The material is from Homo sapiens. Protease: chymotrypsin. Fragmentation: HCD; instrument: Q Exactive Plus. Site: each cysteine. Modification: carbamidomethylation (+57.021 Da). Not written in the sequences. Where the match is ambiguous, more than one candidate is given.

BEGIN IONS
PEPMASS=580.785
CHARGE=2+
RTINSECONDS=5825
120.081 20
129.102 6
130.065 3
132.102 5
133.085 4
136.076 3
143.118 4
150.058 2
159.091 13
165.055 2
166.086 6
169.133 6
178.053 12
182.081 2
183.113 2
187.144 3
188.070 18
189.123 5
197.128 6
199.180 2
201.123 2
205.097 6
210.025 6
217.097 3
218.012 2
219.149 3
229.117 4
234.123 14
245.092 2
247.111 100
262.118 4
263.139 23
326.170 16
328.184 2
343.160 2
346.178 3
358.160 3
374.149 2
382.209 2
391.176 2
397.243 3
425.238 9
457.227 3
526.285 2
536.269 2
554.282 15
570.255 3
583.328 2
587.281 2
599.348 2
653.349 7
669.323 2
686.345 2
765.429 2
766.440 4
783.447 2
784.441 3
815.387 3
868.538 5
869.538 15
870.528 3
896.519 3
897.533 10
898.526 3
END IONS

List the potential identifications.
  NFPVEVEVPM: near certain

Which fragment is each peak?
120.081 (F immonium) | 150.058 (y1) | 234.123 (a2) | 245.092 (b2-NH3) | 247.111 (y2) | 262.118 (b2) | 326.170 (internal-PVE) | 328.184 (internal-VEV) | 346.178 (y3) | 358.160 (internal-EVE) | 425.238 (internal-PVEV) | 457.227 (internal-VEVE) | 554.282 (internal-PVEVE) | 570.255 (b5-NH3) | 587.281 (b5) | 653.349 (internal-PVEVEV) | 669.323 (b6-NH3) | 686.345 (b6) | 815.387 (b7)

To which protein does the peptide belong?
DNA-dependent protein kinase catalytic subunit (PRKDC, P78527), residues 1989 to 1998.